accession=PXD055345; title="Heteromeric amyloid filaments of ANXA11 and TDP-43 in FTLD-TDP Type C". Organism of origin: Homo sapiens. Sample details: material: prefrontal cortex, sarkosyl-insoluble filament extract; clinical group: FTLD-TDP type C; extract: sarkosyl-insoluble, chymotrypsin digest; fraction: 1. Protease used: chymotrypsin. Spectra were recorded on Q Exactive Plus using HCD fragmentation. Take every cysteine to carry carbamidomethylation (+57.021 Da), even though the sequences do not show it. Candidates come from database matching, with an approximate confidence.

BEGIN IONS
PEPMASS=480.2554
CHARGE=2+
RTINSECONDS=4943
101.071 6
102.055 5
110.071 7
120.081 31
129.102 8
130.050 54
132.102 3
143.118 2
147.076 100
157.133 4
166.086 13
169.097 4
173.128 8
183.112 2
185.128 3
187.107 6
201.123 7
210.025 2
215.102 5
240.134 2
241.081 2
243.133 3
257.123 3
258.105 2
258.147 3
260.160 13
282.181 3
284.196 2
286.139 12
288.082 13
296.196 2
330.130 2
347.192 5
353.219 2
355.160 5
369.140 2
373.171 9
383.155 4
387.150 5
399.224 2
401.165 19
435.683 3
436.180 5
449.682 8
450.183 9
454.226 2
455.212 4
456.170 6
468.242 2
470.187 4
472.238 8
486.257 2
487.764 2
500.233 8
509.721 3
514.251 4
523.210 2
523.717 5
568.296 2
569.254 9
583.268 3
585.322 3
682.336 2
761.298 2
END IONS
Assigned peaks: y1 at 147.076, y2 at 260.160, y3 at 347.192, b2 at 215.102, b3 at 330.130, b4 at 387.150, b5 at 500.233, y1-NH3 at 130.050, y2-NH3 at 243.133, b4-H2O at 369.140, b7-H2O at 682.336, a2 at 187.107, a5 at 472.238, internal IS-CO at 173.128, internal IS-H2O at 183.112, internal IS at 201.123, internal GLI at 284.196, internal DGL at 286.139, internal DDG at 288.082, internal DGLI at 399.224, internal DDGL at 401.165, immonium Q at 101.071
Putative peptide: VDDGLISLQ (99%)
Modified residues: none; Theoretical neutral mass: 958.4971 Da; Protein match: Pyruvate kinase PKM (PKM, P14618); Protein positions: 176-184; Organism: Homo sapiens; Specificity: one end was not made by the enzyme; Residues whose order the peaks leave open: V1-D2